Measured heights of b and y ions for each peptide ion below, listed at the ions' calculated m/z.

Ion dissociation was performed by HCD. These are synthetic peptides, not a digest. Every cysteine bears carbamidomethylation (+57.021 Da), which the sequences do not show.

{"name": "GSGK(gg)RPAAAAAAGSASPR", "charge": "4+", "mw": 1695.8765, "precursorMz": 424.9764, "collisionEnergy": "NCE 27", "peaks": [[1052.5596,1,"b11"],[981.5225,5,"b10"],[910.4854,9,"b9"],[839.4482,7,"b8"],[768.4111,5,"b7"],[716.3686,1,"y8"],[645.3315,10,"y7"],[634.3287,5,"b14++"],[600.3212,4,"b5"],[590.8127,15,"b13++"],[574.2944,69,"y6"],[562.3020,18,"b12++"],[526.7834,100,"b11++"],[518.2816,17,"y16+++"],[517.2729,36,"y5"],[491.2649,74,"b10++"],[455.7463,29,"b9++"],[430.2408,68,"y4"],[420.2278,9,"b8++"],[384.7092,3,"b7++"],[375.2037,1,"b12+++"],[359.2037,71,"y3"],[351.5247,2,"b11+++"],[300.6642,1,"b5++"],[287.6508,4,"y6++"],[272.1717,24,"y2"],[259.1401,8,"y5++"],[215.6241,3,"y4++"],[180.1055,2,"y3++"],[175.1190,8,"y1"],[145.0608,9,"b2"],[136.5895,2,"y2++"]]}

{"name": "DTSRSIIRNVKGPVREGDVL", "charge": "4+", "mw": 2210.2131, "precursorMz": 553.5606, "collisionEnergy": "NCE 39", "peaks": [[773.4152,2,"b7"],[762.4363,2,"b14++"],[688.3624,1,"y6"],[664.3757,2,"b12++"],[661.0240,100,"b18+++"],[660.3311,2,"b6"],[635.8649,7,"b11++"],[622.6816,27,"b17+++"],[571.8174,2,"b10++"],[560.6603,1,"b15+++"],[522.2833,6,"b9++"],[465.2618,4,"b8++"],[443.2529,2,"b12+++"],[231.1703,1,"y2"],[217.0819,2,"b2"],[132.1019,22,"y1"]]}

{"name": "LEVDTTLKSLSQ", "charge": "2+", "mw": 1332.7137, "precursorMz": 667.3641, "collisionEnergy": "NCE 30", "peaks": [[1187.6519,4,"b11"],[1091.5942,21,"y10"],[992.5259,16,"y9"],[987.5357,7,"b9"],[877.4989,14,"y8"],[776.4512,10,"y7"],[772.4087,4,"b7"],[675.4036,8,"y6"],[562.3195,13,"y5"],[558.2770,4,"b5"],[546.3008,3,"y10++"],[494.2715,5,"b9++"],[457.2293,6,"b4"],[439.2531,3,"y8++"],[342.2024,7,"b3"],[243.1339,100,"b2"],[234.1084,11,"y2"],[147.0764,53,"y1"]]}

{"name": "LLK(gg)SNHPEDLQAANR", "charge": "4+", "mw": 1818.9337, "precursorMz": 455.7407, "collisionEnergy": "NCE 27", "peaks": [[1148.5695,4,"b9"],[807.4471,8,"b6"],[730.8782,2,"b12++"],[695.3597,10,"b11++"],[631.3304,46,"b10++"],[575.7836,13,"y10++"],[574.7884,79,"b9++"],[559.2947,6,"y5"],[517.2749,4,"b8++"],[469.3133,9,"b3"],[431.2361,100,"y4"],[383.5280,3,"b9+++"],[360.1990,56,"y3"],[289.1619,22,"y2"],[280.1510,1,"y5++"],[227.1754,8,"b2"],[216.1217,5,"y4++"],[180.6031,3,"y3++"],[175.1190,7,"y1"]]}

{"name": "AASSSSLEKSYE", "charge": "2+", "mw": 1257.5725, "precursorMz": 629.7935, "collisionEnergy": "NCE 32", "peaks": [[1116.5055,54,"y10"],[1029.4735,48,"y9"],[948.4633,40,"b10"],[942.4415,60,"y8"],[855.4094,60,"y7"],[768.3774,38,"y6"],[733.3363,13,"b8"],[655.2933,56,"y5"],[526.2507,56,"y4"],[471.7244,9,"y8++"],[398.1558,12,"y3"],[317.1456,8,"b4"],[311.1237,35,"y2"],[230.1135,44,"b3"],[148.0604,56,"y1"],[143.0815,100,"b2"]]}

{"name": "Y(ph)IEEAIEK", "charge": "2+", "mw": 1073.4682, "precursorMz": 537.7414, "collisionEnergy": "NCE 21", "peaks": [[928.3699,7,"b7"],[831.4458,5,"y7"],[799.3274,8,"b6"],[718.3618,100,"y6"],[686.2433,8,"b5"],[615.2062,6,"b4"],[589.3192,26,"y5"],[486.1636,7,"b3"],[460.2766,14,"y4"],[416.2266,2,"y7++"],[389.2395,7,"y3"],[357.1210,36,"b2"],[276.1554,14,"y2"],[147.1128,10,"y1"]]}

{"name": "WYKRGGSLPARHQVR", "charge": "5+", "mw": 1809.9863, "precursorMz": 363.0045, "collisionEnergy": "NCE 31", "peaks": [[589.3311,9,"y11++"],[539.3049,8,"y4"],[532.3096,1,"y9++"],[488.7936,1,"y8++"],[487.9552,14,"y13+++"],[445.2568,5,"y12+++"],[432.2516,100,"y7++"],[418.2141,2,"b7++"],[402.2459,7,"y3"],[383.7252,29,"y6++"],[374.2160,2,"y10+++"],[348.2066,4,"y5++"],[288.5035,16,"y7+++"],[274.1874,4,"y2"],[270.1561,2,"y4++"],[175.1190,19,"y1"]]}

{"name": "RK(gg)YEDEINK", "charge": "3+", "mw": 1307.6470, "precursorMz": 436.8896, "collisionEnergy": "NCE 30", "peaks": [[1048.5059,8,"b7"],[935.4218,22,"b6"],[806.3792,8,"b5"],[747.3519,28,"y6"],[691.3522,10,"b4"],[618.3093,100,"y5"],[562.3096,14,"b3"],[503.2824,36,"y4"],[374.2398,43,"y3"],[346.1797,8,"b4++"],[281.6584,5,"b3++"],[261.1557,85,"y2"],[187.6235,4,"y3++"],[147.1128,31,"y1"]]}

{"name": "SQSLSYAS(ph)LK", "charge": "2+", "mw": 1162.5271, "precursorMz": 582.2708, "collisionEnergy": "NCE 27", "peaks": [[948.4438,100,"y8"],[861.4117,22,"y7"],[748.3277,37,"y6"],[661.2957,11,"y5"],[503.2460,2,"b5"],[498.2323,4,"y4"],[427.1952,5,"y3"],[416.2140,2,"b4"],[303.1299,17,"b3"],[260.1969,4,"y2"],[216.0979,85,"b2"],[147.1128,7,"y1"]]}

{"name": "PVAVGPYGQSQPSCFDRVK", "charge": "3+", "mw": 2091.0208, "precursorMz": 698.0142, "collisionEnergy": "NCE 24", "peaks": [[1223.5837,2,"y10"],[1136.5518,1,"y9"],[1084.5422,3,"b11"],[1008.4931,19,"y8"],[997.9913,14,"y18++"],[956.4836,2,"b10"],[948.4571,100,"y17++"],[912.9385,33,"y16++"],[911.4404,2,"y7"],[869.4516,3,"b9"],[863.4043,85,"y15++"],[834.8936,34,"y14++"],[824.4083,1,"y6"],[786.3672,2,"y13++"],[741.3930,2,"b8"],[704.8355,5,"y12++"],[684.3715,4,"b7"],[664.3777,2,"y5"],[612.2955,2,"y10++"],[504.7502,14,"y8++"],[424.2554,9,"b5"],[402.2823,4,"y3"],[367.2340,22,"b4"],[268.1656,41,"b3"],[197.1284,42,"b2"],[147.1128,1,"y1"]]}